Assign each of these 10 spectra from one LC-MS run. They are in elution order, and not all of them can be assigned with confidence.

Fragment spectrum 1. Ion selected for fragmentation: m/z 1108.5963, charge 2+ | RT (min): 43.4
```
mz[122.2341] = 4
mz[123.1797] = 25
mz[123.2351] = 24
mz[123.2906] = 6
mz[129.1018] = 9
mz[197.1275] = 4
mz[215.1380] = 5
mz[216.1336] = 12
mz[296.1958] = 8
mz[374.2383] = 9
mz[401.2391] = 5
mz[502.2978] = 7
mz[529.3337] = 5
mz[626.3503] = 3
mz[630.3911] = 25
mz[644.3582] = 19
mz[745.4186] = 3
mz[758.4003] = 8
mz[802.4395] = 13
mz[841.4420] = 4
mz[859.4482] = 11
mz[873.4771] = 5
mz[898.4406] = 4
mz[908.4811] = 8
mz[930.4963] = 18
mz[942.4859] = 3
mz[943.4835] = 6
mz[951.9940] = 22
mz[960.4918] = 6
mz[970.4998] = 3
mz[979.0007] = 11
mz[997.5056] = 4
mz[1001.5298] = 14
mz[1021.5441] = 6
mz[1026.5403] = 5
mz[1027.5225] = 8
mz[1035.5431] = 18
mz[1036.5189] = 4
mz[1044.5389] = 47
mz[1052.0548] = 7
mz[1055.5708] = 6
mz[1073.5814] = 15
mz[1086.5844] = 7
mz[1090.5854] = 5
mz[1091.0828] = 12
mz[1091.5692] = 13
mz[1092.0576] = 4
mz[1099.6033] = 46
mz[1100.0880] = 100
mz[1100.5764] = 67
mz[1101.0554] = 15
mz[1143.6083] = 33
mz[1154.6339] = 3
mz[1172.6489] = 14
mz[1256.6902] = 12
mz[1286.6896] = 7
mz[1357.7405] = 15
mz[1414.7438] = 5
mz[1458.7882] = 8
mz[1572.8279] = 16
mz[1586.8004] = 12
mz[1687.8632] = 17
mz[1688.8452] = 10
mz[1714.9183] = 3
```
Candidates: {"ITVSKDNTTIVNGAGDKQNIK": "99%"}
Identified fragments: y1-H2O at 129.10, b2-H2O at 197.13, b2 at 215.14, internal-SK at 216.13, b3-H2O at 296.20, y3 at 374.24, b4 at 401.24, y4 at 502.30, b5 at 529.33, b6-H2O at 626.35, y5 at 630.39, b6 at 644.36, y6 at 745.42, b7 at 758.40, y7 at 802.44, b8-H2O at 841.44, b8 at 859.45, y8 at 873.48, y17²⁺ at 908.48, y9 at 930.50, b9-H2O at 942.49, y18²⁺ at 951.99, b9 at 960.49, b19²⁺ at 979.00, y19²⁺ at 1001.53, y10-NH3 at 1027.52, b20²⁺ at 1035.54, y10 at 1044.54, y20²⁺ at 1052.05, b10-H2O at 1055.57, b10 at 1073.58, prec-NH3²⁺ at 1100.09, y11 at 1143.61, b11-H2O at 1154.63, b11 at 1172.65, y12 at 1256.69, b12 at 1286.69, y13 at 1357.74, b14 at 1414.74, y14 at 1458.79, y15 at 1572.83, b16 at 1586.80, y16 at 1687.86

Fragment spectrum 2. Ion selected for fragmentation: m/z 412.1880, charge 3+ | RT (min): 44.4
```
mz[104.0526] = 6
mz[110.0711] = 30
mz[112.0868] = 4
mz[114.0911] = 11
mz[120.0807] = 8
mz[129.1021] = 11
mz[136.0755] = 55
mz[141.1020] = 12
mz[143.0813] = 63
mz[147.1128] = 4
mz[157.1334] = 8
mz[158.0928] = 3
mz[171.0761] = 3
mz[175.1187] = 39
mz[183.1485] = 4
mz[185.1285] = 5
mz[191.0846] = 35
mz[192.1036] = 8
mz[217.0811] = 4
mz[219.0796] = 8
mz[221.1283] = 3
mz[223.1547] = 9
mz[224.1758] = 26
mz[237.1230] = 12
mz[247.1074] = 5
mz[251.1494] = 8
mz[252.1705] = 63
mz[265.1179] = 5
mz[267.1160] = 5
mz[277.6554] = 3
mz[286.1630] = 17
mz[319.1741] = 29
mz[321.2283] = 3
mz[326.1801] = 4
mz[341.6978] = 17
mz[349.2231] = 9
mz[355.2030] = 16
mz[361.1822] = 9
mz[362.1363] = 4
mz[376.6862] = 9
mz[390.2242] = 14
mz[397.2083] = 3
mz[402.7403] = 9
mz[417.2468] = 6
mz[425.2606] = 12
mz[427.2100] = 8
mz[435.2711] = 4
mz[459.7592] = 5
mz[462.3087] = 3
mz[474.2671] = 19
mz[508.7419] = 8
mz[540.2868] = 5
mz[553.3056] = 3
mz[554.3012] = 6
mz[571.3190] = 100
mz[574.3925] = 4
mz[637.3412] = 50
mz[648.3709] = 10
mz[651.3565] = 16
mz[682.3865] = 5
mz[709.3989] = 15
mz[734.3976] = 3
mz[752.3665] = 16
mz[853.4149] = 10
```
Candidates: {"SMYTDPDHLR": "99%"}
Identified fragments: M immonium at 104.05, H immonium at 110.07, R-NH3 immonium at 112.09, Y immonium at 136.08, y1-NH3 at 158.09, y1 at 175.12, a2 at 191.08, b2 at 219.08, y5²⁺ at 319.17, y6²⁺ at 376.69, y3 at 425.26, y7²⁺ at 427.21, y8²⁺ at 508.74, y4 at 540.29, y5 at 637.34, y6 at 752.37, y7 at 853.41
Probable second peptide in the scan: HLAIM[+15.9949]PHLER, charge 3, m/z 411.56; its peaks: b2 at 251.15, y3 at 417.25, b4 at 435.27, y4 at 554.30, y5 at 651.36

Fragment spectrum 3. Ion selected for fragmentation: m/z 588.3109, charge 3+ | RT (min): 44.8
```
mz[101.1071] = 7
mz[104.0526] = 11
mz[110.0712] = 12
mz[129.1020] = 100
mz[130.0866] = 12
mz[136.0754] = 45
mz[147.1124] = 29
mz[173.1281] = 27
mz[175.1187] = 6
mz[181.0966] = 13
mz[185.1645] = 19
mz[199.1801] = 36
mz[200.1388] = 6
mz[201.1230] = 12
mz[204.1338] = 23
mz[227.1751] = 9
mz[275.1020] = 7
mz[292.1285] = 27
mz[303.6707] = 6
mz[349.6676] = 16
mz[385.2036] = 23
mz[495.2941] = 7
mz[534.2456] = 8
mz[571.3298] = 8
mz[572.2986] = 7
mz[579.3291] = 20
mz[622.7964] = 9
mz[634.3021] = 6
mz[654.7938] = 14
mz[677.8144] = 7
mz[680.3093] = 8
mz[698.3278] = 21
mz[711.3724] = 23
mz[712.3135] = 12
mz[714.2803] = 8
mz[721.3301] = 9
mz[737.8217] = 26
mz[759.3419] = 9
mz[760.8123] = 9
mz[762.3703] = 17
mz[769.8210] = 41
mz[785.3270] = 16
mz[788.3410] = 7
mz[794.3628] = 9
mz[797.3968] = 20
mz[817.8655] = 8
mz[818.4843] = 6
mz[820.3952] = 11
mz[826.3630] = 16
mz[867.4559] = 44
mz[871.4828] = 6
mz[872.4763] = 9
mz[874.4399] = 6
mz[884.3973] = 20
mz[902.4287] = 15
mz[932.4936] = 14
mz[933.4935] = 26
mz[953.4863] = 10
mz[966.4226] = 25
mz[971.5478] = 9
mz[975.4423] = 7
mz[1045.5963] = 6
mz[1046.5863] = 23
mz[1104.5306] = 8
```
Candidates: {"SLVHNM[+15.9949]VVGVSEGYKK": "99%"}
Identified fragments: K immonium at 101.11, M immonium at 104.05, H immonium at 110.07, y1-H2O at 129.10, y1-NH3 at 130.09, Y immonium at 136.08, y1 at 147.11, a2 at 173.13, b2 at 201.12, b6²⁺ at 349.67, y4 at 495.29, b6 at 698.33, y6 at 711.37, b7 at 797.40, y8 at 867.46, b9 at 953.49

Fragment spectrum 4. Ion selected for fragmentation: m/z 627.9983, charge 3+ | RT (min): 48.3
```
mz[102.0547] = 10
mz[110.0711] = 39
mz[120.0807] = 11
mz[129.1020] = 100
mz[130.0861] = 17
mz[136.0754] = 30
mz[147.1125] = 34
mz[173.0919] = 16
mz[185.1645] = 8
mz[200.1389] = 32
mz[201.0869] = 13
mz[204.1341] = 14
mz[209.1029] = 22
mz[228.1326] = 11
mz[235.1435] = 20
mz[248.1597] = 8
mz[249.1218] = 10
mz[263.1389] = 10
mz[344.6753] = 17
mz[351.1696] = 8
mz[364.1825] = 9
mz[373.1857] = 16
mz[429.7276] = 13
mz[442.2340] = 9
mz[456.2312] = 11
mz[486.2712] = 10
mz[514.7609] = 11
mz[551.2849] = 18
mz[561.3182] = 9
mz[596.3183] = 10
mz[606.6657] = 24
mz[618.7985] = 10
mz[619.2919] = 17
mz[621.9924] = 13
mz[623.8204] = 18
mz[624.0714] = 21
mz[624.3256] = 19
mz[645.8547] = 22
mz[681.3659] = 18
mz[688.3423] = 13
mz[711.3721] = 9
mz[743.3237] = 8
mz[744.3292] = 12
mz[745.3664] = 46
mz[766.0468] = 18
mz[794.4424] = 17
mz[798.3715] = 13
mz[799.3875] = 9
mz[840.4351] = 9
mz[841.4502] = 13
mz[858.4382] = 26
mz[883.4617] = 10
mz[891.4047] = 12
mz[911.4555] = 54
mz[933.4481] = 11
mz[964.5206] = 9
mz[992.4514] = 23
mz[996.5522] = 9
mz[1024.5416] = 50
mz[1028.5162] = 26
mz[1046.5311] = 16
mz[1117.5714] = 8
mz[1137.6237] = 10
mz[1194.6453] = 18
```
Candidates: {"AENERPTLIIGHTVM[+15.9949]GK": "99%"}
Identified fragments: E immonium at 102.05, H immonium at 110.07, y1-H2O at 129.10, y1-NH3 at 130.09, y1 at 147.11, a2 at 173.09, b2 at 201.09, y2 at 204.13, y6²⁺ at 344.68, y3 at 351.17, y7-H2O²⁺ at 364.18, y7²⁺ at 373.19, y8²⁺ at 429.73, b8²⁺ at 456.23, y9²⁺ at 486.27, y5 at 551.28, prec-CH4SO³⁺ at 606.67, prec-H2O³⁺ at 621.99, y7-CH4SO at 681.37, y6 at 688.34, y7 at 745.37, b7 at 798.37, y8-H2O at 840.44, y15²⁺ at 841.45, a8 at 883.46, b8 at 911.46, a9 at 996.55, b9 at 1024.54, b10 at 1137.62, b11 at 1194.65

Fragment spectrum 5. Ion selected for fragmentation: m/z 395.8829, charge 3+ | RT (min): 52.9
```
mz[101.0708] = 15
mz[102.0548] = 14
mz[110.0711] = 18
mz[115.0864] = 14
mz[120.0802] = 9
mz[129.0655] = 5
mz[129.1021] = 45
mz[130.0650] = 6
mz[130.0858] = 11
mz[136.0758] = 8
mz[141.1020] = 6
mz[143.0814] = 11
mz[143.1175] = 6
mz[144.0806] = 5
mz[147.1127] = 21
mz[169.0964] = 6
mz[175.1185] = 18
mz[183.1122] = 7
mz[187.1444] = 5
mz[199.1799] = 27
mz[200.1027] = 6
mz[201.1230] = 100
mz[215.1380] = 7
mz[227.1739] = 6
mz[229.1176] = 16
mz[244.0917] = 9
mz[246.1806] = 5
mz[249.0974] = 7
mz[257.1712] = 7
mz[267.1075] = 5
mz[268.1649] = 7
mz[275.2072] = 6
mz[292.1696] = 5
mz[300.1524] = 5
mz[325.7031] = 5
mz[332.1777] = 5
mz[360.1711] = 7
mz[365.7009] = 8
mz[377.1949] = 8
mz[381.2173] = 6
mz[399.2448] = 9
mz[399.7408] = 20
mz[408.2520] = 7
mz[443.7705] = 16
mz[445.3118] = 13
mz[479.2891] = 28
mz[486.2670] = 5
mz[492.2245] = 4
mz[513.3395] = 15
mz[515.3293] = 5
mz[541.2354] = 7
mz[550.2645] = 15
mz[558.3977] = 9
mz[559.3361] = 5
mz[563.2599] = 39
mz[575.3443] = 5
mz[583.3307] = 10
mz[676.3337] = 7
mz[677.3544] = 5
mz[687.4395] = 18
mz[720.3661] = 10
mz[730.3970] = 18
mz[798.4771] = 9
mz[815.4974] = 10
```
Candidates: {"VNEIFGHTLR": "90%"}
Identified fragments: E immonium at 102.05, H immonium at 110.07, F immonium at 120.08, y1 at 175.12, y5²⁺ at 292.17, y6²⁺ at 365.70, y5 at 583.33, y6 at 730.40

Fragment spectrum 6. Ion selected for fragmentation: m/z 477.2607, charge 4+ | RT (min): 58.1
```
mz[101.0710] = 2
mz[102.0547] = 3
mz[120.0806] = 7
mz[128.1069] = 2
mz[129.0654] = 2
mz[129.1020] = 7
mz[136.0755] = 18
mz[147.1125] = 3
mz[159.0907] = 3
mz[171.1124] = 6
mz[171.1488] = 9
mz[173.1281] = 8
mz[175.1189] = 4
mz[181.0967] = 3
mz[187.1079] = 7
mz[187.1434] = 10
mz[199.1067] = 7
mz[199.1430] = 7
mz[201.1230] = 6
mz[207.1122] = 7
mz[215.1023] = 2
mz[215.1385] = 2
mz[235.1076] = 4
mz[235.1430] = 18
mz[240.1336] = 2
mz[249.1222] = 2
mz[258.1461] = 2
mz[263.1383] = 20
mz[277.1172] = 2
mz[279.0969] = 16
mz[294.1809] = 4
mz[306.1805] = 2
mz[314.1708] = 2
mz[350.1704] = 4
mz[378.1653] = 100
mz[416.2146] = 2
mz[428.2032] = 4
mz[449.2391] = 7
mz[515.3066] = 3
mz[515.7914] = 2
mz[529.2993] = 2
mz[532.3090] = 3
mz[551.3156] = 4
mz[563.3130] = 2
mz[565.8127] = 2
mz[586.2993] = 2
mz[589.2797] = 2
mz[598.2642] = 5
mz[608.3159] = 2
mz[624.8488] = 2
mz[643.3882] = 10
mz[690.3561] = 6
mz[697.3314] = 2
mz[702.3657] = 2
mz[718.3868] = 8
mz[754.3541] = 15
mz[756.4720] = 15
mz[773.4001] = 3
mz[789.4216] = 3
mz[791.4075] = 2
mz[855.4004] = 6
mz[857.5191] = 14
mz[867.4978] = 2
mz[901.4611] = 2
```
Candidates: {"KGETLEAGKQEALSAVFK": "90%"}
Identified fragments: Q immonium at 101.07, E immonium at 102.05, F immonium at 120.08, y1-H2O at 129.10, y1 at 147.11, y2 at 294.18, b4 at 416.21, b9-NH3²⁺ at 449.24, b5 at 529.30, y5 at 551.32, b11²⁺ at 586.30, y12²⁺ at 624.85

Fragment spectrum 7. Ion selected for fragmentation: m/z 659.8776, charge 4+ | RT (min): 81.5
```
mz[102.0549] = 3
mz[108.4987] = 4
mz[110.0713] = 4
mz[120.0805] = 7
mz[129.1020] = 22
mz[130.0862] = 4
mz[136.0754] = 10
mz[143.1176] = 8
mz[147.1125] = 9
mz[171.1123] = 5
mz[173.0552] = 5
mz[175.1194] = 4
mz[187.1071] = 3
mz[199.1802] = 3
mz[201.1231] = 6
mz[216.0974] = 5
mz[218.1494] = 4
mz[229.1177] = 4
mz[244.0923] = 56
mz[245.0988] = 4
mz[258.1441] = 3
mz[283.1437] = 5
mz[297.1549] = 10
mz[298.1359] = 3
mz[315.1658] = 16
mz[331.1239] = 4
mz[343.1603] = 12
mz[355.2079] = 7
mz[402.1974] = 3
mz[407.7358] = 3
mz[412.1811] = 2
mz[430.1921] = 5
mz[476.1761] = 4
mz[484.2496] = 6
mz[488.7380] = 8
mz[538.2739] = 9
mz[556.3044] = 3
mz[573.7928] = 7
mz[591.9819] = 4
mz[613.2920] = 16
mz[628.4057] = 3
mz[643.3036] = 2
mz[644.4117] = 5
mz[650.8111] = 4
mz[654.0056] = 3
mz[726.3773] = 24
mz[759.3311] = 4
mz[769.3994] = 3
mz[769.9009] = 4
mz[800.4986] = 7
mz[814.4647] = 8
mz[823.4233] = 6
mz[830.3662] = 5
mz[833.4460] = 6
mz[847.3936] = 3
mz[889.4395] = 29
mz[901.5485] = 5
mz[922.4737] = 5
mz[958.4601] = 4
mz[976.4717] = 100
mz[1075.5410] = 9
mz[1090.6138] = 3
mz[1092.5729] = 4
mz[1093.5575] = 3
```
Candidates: {"QAAVESAILLKNDKEVLPLQESLK": "60%", "none of these": "40%"}
Identified fragments: E immonium at 102.05, y1-H2O at 129.10, y1-NH3 at 130.09, y1 at 147.11, y7²⁺ at 407.74, y7 at 814.46

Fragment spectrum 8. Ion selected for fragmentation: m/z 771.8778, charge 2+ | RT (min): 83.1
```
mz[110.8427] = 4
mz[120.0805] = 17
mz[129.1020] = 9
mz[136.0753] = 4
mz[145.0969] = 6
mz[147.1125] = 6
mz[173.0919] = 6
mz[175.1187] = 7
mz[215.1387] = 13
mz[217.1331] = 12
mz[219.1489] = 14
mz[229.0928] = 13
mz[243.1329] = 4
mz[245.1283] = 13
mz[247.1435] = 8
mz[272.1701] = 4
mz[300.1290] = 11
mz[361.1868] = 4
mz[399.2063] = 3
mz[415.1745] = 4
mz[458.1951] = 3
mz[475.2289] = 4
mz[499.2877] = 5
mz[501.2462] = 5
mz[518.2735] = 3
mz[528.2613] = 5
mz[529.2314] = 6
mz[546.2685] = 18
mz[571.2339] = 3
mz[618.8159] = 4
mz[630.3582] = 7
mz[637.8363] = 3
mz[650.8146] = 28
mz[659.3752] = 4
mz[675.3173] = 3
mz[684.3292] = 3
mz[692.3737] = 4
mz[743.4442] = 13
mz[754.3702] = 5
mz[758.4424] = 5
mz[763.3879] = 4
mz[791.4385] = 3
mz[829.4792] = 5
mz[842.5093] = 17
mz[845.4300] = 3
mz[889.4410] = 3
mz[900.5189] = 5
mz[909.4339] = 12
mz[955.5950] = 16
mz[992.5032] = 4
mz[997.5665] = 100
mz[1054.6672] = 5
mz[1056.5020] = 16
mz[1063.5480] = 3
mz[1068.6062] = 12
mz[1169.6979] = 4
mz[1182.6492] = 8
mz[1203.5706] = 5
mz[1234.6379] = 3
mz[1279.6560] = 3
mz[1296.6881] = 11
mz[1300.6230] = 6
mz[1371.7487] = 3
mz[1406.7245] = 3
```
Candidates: {"EIPFFGTM[+15.9949]QVTEK": "90%"}
Identified fragments: F immonium at 120.08, y1-H2O at 129.10, y1 at 147.11, a2 at 215.14, b2 at 243.13, y11-CH4SO²⁺ at 618.82, y11²⁺ at 650.81, y8-CH4SO at 845.43, y8 at 909.43, y9-CH4SO at 992.50, y9 at 1056.50, y10 at 1203.57, y11 at 1300.62
Probable second peptide in the scan: FVNNAPAAVLELER, charge 2, m/z 771.92; its peaks: y1 at 175.12, b2 at 247.14, b3 at 361.19, b4 at 475.23, b5 at 546.27, y5 at 659.38, y6 at 758.44, y7 at 829.48, y8 at 900.52, y9 at 997.57, y10 at 1068.61, y11 at 1182.65, y12 at 1296.69

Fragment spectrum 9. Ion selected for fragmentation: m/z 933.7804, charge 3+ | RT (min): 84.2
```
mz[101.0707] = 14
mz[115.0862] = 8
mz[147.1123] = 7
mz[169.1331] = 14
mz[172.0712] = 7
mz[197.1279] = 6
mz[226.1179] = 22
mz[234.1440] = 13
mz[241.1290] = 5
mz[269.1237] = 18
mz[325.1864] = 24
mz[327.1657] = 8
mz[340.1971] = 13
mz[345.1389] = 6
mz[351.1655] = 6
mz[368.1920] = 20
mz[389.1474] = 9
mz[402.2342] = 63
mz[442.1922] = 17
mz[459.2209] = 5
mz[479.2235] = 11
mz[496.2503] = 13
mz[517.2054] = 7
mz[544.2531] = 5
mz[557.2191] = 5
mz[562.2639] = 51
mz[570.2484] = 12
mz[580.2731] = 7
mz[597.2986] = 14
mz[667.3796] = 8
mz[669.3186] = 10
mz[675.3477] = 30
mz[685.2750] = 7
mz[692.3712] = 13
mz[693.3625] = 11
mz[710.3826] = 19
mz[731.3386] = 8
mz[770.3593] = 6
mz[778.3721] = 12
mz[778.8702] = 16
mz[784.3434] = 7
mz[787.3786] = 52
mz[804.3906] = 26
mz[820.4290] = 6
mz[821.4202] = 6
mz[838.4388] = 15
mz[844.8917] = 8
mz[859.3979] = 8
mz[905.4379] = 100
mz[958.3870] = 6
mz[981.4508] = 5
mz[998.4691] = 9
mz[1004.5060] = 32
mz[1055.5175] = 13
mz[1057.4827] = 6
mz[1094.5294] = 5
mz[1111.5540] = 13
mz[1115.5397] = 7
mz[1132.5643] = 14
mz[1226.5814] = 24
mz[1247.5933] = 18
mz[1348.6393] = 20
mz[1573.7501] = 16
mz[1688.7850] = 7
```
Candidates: {"GNPVQTLQC[+57.0215]IDPQTDQVTEIC[+57.0215]PASK": "99%"}
Identified fragments: Q immonium at 101.07, y1 at 147.11, internal-PV-CO at 169.13, b2 at 172.07, internal-PV at 197.13, internal-PQ at 226.12, y2 at 234.14, a3 at 241.13, b3 at 269.12, internal-PVQ at 325.19, internal-PQT at 327.17, a4 at 340.20, internal-QTD at 345.14, b4-NH3 at 351.17, b4 at 368.19, internal-C[+57.0215]ID at 389.15, y4 at 402.23, internal-DPQT at 442.19, b5-NH3 at 479.22, b5 at 496.25, internal-QC[+57.0215]ID at 517.21, y5-H2O at 544.25, y5 at 562.26, internal-PQTDQ at 570.25, b6-NH3 at 580.27, b6 at 597.30, internal-PVQTLQ at 667.38, internal-PQTDQV at 669.32, y6 at 675.35, b7-H2O at 692.37, b7 at 710.38, y14-H2O²⁺ at 778.37, y14-NH3²⁺ at 778.87, y14²⁺ at 787.38, y7 at 804.39, b8-H2O at 820.43, b8-NH3 at 821.42, b8 at 838.44, y15²⁺ at 844.89, y8 at 905.44, y17²⁺ at 981.45, b9 at 998.47, y9 at 1004.51, b10-NH3 at 1094.53, b10 at 1111.55, y10-NH3 at 1115.54, y10 at 1132.56, b11 at 1226.58, y11 at 1247.59, y12 at 1348.64, y14 at 1573.75, y15 at 1688.79

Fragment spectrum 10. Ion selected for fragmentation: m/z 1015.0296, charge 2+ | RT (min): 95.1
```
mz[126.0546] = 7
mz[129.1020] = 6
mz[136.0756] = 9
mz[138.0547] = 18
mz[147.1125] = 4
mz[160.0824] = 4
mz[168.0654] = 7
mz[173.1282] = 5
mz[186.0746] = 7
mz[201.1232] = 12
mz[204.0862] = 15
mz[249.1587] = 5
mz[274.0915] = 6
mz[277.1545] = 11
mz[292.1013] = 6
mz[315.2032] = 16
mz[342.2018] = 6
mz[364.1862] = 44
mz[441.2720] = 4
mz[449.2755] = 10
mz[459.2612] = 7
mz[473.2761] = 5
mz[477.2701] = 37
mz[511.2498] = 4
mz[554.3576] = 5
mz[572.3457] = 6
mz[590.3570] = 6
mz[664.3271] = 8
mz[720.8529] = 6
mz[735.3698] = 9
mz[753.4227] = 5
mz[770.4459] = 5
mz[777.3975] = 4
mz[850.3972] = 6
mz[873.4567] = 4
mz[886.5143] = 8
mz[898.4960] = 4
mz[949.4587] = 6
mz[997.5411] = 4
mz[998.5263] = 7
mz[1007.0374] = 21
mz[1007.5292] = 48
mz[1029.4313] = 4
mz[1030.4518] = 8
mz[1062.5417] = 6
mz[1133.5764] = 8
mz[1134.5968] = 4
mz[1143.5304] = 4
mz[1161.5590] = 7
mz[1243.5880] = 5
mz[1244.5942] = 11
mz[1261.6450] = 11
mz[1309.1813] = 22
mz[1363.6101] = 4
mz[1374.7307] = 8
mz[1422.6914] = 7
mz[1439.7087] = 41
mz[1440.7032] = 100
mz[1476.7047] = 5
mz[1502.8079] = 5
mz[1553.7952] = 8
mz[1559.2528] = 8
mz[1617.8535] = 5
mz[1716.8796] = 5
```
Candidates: {"TVYLIPVTISYDTSNNTK": "99%"}
Identified fragments: y1-H2O at 129.10, Y immonium at 136.08, y1 at 147.11, a2 at 173.13, b2 at 201.12, b3 at 364.19, a4 at 449.28, b4-H2O at 459.26, b4 at 477.27, b5-H2O at 572.35, b5 at 590.36, y6 at 664.33, y9 at 1029.43, y11 at 1243.59, y13-NH3 at 1422.69, y13 at 1439.71, b14 at 1553.80

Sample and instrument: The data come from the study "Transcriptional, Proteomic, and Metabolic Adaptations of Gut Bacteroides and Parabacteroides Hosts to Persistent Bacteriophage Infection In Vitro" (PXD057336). Digestion protease: trypsin. Measured on Orbitrap Exploris 480 (HCD).